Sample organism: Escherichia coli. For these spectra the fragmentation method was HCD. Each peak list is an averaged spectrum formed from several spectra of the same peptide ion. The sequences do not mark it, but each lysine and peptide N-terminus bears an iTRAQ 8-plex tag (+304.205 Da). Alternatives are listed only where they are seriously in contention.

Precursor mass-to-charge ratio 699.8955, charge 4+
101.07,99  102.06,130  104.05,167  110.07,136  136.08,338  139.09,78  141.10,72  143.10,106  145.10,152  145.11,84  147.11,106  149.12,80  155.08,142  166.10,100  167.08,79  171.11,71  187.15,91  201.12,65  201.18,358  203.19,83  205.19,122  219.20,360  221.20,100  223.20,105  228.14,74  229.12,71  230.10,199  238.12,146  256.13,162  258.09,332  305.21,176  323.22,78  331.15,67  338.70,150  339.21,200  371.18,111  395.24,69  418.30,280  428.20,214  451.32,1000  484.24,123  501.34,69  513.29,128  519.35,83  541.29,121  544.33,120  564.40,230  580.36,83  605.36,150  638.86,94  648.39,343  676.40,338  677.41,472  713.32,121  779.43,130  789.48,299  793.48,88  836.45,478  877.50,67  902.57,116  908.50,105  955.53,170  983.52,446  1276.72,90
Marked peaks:
  101.07 Imm-Q
  102.06 Imm-E
  136.08 Imm-Y
  228.14 internal GLG
  305.21 tag ion
  339.21 y3++
  451.32 y1+
  580.36 y2+
  605.36 b3+
  676.40 b4+
  677.41 y3+
  789.48 b5+
  877.50 y5+
  902.57 b6+
Putative peptide: TAQALLQGLGGLDTLYAEPEK
Chance of being right: 90%
Competing matches: none
Elemental formula: C111[13C]14H206N30[15N]2O39 | Intensity explained: 32% | Bond coverage: 8 of 20 | Residues whose order the peaks leave open: T1-Q3, Q7-Y16, A17-E18